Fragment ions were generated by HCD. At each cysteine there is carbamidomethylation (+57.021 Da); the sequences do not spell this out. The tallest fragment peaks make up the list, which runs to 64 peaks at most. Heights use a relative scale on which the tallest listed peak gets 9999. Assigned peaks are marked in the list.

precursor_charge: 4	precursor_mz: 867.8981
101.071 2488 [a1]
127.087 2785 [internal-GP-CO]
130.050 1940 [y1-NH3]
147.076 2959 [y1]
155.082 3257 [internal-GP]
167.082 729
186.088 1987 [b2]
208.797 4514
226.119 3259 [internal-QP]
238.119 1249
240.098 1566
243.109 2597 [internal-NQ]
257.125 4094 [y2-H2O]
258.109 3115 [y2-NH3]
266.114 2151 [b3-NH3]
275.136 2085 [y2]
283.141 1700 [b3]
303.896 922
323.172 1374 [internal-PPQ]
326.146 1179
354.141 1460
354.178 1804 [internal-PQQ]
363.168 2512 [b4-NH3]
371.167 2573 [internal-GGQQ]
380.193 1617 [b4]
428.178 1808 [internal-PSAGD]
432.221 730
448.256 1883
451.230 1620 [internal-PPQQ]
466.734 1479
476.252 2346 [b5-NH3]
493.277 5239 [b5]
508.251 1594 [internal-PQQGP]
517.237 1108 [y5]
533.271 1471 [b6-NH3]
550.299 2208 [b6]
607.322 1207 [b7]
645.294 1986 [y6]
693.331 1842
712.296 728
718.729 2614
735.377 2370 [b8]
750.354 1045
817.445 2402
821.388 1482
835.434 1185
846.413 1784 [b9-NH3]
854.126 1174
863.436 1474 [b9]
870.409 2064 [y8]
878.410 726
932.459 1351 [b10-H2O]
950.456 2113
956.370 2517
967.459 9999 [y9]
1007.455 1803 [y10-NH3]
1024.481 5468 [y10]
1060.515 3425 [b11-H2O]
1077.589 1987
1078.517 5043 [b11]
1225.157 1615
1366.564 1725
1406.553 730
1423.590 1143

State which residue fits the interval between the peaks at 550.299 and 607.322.
The gap comes to 57.023. The residue that fits is glycine (G), residue mass 57.021.

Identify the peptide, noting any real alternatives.
QGPPLGGQQSQPSAGDGNQDDGPQQGPPQQGGQQQ (prob. 90%)

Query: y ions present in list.
y1, y2, y5, y6, y8, y9 and y10.

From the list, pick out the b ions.
b2, b3, b4, b5, b6, b7, b8, b9 and b11.

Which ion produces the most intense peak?
Ion y9 is the peak at m/z 967.459: the last 9 residues (PPQQGGQQQ), charge 1+.

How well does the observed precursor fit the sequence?
Expected m/z 867.8903; deviation +8.9 ppm.